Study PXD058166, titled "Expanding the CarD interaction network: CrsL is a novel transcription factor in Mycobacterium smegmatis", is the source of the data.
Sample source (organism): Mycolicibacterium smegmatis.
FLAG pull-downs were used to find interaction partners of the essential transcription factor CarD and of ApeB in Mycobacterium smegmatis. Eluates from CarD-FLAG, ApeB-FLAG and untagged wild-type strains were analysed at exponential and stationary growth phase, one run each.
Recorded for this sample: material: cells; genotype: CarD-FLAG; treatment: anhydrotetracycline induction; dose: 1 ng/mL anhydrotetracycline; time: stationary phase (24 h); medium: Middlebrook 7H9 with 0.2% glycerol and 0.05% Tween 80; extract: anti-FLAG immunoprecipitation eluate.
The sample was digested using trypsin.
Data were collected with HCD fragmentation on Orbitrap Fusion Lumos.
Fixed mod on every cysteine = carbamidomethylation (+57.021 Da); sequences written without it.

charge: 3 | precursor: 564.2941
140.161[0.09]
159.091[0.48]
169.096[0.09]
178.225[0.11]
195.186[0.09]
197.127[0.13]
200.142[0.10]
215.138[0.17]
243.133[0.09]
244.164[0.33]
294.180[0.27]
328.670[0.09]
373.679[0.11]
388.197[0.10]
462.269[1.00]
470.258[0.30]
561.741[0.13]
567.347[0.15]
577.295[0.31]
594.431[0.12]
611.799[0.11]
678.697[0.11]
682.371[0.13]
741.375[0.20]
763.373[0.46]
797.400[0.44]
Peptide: EITKIDDLWDPAFK 90%
PTMs: none | Theoretical neutral mass: 1689.8614 Da | Precursor mass error: -0.5 ppm | Intensity explained: 65% | Cleavages seen: 5 of 13 | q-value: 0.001 | Taxon: Mycolicibacterium smegmatis | Observed mass: 1689.860 Da
Peak assignments:
140.161[0.09] (n/a)
159.091[0.48] (immonium W)
169.096[0.09] (int(PA))
178.225[0.11] (n/a)
195.186[0.09] (n/a)
197.127[0.13] (n/a)
200.142[0.10] (n/a)
215.138[0.17] (a2)
243.133[0.09] (b2)
244.164[0.33] (n/a)
294.180[0.27] (y2)
328.670[0.09] (n/a)
373.679[0.11] (y6-NH3++)
388.197[0.10] (n/a)
462.269[1.00] (y4)
470.258[0.30] (n/a)
561.741[0.13] (n/a)
567.347[0.15] (b5-H2O)
577.295[0.31] (y5)
594.431[0.12] (n/a)
611.799[0.11] (n/a)
678.697[0.11] (n/a)
682.371[0.13] (b6-H2O)
741.375[0.20] (n/a)
763.373[0.46] (y6)
797.400[0.44] (b7-H2O)